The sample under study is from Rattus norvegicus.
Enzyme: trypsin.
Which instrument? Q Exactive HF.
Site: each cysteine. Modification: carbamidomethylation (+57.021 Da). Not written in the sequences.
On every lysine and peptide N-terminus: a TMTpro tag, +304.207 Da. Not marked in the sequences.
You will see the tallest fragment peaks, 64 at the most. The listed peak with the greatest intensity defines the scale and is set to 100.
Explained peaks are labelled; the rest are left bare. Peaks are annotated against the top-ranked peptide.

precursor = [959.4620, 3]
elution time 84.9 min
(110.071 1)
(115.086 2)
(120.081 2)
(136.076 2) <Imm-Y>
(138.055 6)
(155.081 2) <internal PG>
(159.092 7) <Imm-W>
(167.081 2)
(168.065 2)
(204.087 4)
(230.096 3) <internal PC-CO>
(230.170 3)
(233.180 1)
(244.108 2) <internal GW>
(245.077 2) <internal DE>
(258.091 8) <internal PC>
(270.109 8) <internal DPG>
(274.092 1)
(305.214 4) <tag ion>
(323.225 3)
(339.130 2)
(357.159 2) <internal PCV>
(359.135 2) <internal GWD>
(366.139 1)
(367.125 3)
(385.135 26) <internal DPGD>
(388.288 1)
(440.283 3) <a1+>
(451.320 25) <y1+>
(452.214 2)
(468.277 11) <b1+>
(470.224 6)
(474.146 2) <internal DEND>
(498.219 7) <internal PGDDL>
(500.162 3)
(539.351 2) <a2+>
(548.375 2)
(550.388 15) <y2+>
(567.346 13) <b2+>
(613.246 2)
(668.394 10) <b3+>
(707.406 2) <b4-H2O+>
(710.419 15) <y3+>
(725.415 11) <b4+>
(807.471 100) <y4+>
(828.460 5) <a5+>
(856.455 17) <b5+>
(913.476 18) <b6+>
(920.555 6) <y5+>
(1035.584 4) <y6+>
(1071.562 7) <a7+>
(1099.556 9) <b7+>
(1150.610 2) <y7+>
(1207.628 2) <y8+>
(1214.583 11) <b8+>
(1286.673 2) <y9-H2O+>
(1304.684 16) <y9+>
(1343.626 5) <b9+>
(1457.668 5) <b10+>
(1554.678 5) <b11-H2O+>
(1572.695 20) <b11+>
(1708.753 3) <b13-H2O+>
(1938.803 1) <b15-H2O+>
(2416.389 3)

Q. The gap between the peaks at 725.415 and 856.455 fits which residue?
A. Spacing 131.040 -> methionine (M), residue mass 131.040.

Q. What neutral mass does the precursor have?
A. Computed: 2875.364 Da. Method: (m/z − 1.00728) × 3.

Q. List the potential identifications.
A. YVTGMGWDENDPGDDLPCVK
Confidence in the match: 0.99
Other contenders: none close

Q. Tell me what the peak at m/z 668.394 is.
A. You are looking at b3+ at m/z 668.394, which corresponds to the first 3 residues (YVT), charge 1+.

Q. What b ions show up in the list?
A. b1, b2, b3, b4, b5, b6, b7, b8, b9, b10 and b11.